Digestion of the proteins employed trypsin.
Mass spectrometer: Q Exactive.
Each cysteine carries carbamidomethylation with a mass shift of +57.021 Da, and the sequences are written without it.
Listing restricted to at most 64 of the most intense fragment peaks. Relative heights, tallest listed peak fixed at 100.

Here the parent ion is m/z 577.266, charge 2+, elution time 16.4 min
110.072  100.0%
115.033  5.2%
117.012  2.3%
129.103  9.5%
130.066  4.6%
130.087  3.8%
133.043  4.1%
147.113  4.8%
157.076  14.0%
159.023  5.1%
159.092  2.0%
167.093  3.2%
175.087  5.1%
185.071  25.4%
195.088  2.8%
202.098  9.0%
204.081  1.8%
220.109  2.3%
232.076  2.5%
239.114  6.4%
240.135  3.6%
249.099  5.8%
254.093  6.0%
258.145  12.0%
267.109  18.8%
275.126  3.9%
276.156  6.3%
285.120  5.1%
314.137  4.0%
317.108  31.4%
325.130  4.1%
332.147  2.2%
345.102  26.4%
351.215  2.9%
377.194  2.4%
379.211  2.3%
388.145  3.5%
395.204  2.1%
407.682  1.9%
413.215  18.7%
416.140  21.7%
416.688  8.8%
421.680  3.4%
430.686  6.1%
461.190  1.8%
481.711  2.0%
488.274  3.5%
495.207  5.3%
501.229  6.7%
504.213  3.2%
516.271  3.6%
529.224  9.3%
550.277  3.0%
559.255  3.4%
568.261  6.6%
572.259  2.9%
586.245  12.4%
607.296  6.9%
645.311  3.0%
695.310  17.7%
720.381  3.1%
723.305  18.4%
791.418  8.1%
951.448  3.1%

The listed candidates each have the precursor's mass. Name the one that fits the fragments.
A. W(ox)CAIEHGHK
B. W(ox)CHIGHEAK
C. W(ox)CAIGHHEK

C, namely W(ox)CAIGHHEK. Counting the matched b and y ions gives 6 for A, 4 for B and 9 for C.

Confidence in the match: 90%
Peaks accounted for: 110.072 -> imm. H | 129.103 -> y1-H2O+ | 130.087 -> y1-NH3+ | 133.043 -> imm. C(cam) | 147.113 -> y1+ | 159.092 -> imm. W | 167.093 -> int GH-CO | 175.087 -> a1+ | 195.088 -> int GH | 204.081 -> int CA-CO | 232.076 -> int CA | 239.114 -> int HE-CO | 249.099 -> int HE-H2O | 258.145 -> y2-H2O+ | 267.109 -> int HE | 275.126 -> int HH | 276.156 -> y2+ | 332.147 -> int GHH | 345.102 -> b2-H2O+ | 379.211 -> int AIGH | 395.204 -> y3-H2O+ | 413.215 -> y3+ | 416.140 -> b3-H2O+ | 430.686 -> b7-H2O++ | 461.190 -> int GHHE | 495.207 -> b8-H2O++ | 504.213 -> b8++ | 529.224 -> b4-H2O+ | 550.277 -> y4+ | 568.261 -> parent-H2O++ | 586.245 -> b5-H2O+ | 607.296 -> y5+ | 720.381 -> y6+ | 723.305 -> b6-H2O+ | 791.418 -> y7+ | 951.448 -> y8+